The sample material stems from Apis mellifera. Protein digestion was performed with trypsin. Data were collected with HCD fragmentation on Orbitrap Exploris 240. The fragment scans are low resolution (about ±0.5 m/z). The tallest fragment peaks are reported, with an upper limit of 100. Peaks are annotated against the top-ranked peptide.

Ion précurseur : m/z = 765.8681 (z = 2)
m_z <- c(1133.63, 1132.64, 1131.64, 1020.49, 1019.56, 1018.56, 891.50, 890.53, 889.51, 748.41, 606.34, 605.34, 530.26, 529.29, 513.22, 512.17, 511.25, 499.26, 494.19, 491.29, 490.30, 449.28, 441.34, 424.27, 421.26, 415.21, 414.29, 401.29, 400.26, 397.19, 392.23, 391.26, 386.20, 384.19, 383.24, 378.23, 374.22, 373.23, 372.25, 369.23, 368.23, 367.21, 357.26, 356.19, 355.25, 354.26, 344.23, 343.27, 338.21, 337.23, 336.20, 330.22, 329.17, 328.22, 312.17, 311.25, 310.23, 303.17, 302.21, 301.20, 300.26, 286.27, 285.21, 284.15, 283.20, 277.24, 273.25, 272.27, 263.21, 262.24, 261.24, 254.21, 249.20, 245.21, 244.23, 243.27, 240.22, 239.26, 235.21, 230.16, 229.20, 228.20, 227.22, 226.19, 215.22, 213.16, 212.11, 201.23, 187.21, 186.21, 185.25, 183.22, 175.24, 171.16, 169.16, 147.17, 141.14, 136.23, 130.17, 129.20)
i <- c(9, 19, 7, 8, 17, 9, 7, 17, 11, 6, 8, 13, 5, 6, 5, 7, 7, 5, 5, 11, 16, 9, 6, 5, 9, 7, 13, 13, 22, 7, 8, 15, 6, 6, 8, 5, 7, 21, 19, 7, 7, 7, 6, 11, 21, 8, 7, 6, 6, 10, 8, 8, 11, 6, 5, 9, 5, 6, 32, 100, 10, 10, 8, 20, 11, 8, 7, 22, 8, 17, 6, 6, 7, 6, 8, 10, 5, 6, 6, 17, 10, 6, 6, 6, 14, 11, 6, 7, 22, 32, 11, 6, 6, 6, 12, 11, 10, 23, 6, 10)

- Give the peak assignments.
  129.20 [y1-H2O], 147.17 [y1], 169.16 [b2-NH3], 186.21 [b2], 262.24 [y2], 283.20 [b3-H2O], 284.15 [b3-NH3], 301.20 [b3], 372.25 [a4], 373.23 [y3-H2O], 383.24 [b4-NH3], 391.26 [y3], 400.26 [b4], 490.30 [y4], 605.34 [y5], 889.51 [y8], 1018.56 [y9], 1131.64 [y10]

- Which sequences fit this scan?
  #1 ANDVIEGNIDVEDK (prob. 99%)

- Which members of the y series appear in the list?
  y1, y2, y3, y4, y5, y8, y9 and y10.